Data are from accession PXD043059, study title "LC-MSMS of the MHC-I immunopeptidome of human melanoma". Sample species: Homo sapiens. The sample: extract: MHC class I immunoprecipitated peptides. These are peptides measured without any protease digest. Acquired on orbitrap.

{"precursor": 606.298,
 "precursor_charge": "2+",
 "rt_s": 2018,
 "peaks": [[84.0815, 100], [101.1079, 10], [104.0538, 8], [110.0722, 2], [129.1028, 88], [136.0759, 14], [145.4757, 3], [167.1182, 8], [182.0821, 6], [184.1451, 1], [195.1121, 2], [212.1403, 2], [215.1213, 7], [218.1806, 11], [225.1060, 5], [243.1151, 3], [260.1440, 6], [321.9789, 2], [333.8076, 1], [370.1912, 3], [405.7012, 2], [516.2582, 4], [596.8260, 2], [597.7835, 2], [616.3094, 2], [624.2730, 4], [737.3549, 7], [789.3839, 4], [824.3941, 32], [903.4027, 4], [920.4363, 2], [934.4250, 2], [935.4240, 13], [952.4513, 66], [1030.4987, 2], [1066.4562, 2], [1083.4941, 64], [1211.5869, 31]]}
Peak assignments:
- 84.0815: Imm-K-NH3
- 952.4513: y(8)
- 1083.4941: y(9)
- 824.3941: y(7)
- 1211.5869: p
- 136.0759: Imm-Y
- 935.4240: y(8)-NH3
- 101.1079: a(1)
- 104.0538: Imm-M
- 737.3549: y(6)
- 260.1440: b(2)
- 182.0821: y(1)
- 624.2730: y(5)
- 243.1151: b(2)-NH3
- 370.1912: b(3)-H2O
- 597.7835: p-NH3^2
ID: KMQSLRDGNY
Match probability: 99%
Alternatives: -
Calculated mass: 1210.5765 Da; Organism: Homo sapiens; Order not shown by the fragments: R6-N9